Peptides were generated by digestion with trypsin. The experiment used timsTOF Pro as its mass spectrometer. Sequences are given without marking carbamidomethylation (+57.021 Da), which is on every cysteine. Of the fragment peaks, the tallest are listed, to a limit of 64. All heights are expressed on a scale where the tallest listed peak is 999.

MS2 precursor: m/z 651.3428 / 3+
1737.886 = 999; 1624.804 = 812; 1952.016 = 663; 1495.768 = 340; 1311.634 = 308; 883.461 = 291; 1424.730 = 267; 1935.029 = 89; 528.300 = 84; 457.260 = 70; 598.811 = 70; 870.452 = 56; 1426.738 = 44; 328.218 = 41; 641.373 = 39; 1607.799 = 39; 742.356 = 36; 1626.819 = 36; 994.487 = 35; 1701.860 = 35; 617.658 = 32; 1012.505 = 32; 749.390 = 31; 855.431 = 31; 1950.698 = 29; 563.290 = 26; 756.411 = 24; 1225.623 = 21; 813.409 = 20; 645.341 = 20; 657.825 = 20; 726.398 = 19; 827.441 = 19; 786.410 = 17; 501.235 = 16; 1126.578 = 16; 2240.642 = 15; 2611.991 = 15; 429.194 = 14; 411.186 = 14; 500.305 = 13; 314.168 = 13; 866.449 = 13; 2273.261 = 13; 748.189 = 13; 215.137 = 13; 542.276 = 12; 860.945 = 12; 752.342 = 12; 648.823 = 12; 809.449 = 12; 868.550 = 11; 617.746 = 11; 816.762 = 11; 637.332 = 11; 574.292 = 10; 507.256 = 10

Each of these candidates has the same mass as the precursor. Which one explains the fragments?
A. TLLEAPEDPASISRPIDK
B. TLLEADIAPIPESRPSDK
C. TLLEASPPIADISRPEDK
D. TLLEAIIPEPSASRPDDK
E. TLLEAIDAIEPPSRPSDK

E, TLLEAIDAIEPPSRPSDK. Matched b and y ions stand at 8 for A, 12 for B, 9 for C, 9 for D and 16 for E.

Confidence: confident
Fragment annotation: 215.137: b2; 314.168: internal LEA; 328.218: b3; 411.186: internal EPPS; 429.194: y4-NH3; 457.260: b4; 500.305: a5; 528.300: b5; 542.276: y15+++; 563.290: y10++; 598.811: y11++; 617.658: y17+++; 641.373: b6; 645.341: p-H2O+++; 756.411: b7; 786.410: y7; 809.449: b8-H2O; 827.441: b8; 860.945: y16-NH3++; 866.449: y8-NH3; 883.461: y8; 994.487: y9-H2O; 1012.505: y9; 1311.634: y12; 1424.730: y13; 1495.768: y14; 1607.799: y15-NH3; 1624.804: y15; 1737.886: y16; 1952.016: p